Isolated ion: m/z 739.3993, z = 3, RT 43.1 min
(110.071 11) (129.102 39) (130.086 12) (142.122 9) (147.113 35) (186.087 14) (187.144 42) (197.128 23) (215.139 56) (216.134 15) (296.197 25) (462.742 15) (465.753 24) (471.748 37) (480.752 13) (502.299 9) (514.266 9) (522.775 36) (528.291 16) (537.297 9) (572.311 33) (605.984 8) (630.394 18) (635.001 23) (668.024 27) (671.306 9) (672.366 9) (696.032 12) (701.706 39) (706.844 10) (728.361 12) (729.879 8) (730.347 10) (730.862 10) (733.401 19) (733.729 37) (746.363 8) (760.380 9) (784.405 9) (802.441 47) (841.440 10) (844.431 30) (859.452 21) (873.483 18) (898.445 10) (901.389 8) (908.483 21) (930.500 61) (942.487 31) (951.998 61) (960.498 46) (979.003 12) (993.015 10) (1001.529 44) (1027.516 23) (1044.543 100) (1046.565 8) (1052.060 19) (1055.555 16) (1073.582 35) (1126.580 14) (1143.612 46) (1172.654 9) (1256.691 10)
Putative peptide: ITVSKDNTTIVNGAGDKQNIK (almost certain)
Monoisotopic mass: 2215.1808 Da; Share of listed intensity explained: 88%; Bond coverage: 16 of 20; Protein match: Chaperonin GroEL (groL, A0A139LU47); Location: 323-343; Protein's organism: Bacteroides intestinalis; Observed mass: 2215.176 Da
Peak identities: 147.113 is y1 +K; 502.299 is y4 +QNI; 630.394 is y5 +K; 802.441 is y7 +GD; 873.483 is y8 +A; 930.500 is y9 +G; 465.753 is y9^2; 1044.543 is y10 +N; 522.775 is y10^2; 1143.612 is y11 +V; 572.311 is y11^2; 1256.691 is y12 +I; 844.431 is y16^2; 908.483 is y17^2 +K; 951.998 is y18^2 +S; 635.001 is y18^3; 1001.529 is y19^2 +V; 668.024 is y19^3; 1052.060 is y20^2 +T; 701.706 is y20^3; 215.139 is b2 +IT; 859.452 is b8; 960.498 is b9 +T; 480.752 is b9^2; 1073.582 is b10 +I; 537.297 is b10^2; 1172.654 is b11 +V; 672.366 is b13^2 +NG; 979.003 is b19^2; 129.102 is y1-18; 130.086 is y1-17; 1027.516 is y10-17; 514.266 is y10-17^2; 1126.580 is y11-17; 993.015 is y19-17^2; 197.128 is b2-18; 296.197 is b3-18; 841.440 is b8-18; 942.487 is b9-18; 471.748 is b9-18^2; 528.291 is b10-18^2; 187.144 is a2; 733.401 is prec-18^3; 733.729 is prec-17^3; 186.087 is internal GAG; 216.134 is internal SK

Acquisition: Protein digestion was performed with trypsin. Recorded with HCD fragmentation (instrument: Orbitrap Exploris 480).